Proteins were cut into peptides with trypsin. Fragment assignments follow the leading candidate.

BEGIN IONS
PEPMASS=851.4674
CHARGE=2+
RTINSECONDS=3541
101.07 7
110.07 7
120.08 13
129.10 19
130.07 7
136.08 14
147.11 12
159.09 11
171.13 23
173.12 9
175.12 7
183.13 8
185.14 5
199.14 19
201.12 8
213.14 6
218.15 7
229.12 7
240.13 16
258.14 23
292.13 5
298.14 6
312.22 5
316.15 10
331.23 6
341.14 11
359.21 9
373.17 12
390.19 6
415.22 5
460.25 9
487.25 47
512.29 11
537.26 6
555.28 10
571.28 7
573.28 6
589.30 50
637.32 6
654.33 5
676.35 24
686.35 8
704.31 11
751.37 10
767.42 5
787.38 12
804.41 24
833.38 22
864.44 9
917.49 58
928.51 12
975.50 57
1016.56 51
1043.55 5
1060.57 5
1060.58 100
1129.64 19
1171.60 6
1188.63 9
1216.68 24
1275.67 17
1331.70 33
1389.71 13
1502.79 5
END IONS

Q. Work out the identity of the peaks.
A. 147.11 (y(1) +K), 218.15 (y(2) +A), 331.23 (y(3) +L), 676.35 (y(6) +SEE), 804.41 (y(7) +Q), 917.49 (y(8) +L), 1016.56 (y(9) +V), 1129.64 (y(10) +L), 1216.68 (y(11) +S), 1331.70 (y(12) +D), 258.14 (b(3) +IGS), 573.28 (b(6) +LDS), 201.12 (y(2)-17), 787.38 (y(7)-17), 240.13 (b(3)-18), 555.28 (b(6)-18), 767.42 (b(8)-18), 298.14 (internal SLD-18), 316.15 (internal SLD), 373.17 (internal GSLD), 415.22 (internal DSLV), 101.07 (imm(Q))

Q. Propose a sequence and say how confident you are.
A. IGSLDSLVLQSEELAK
Certainty: almost certain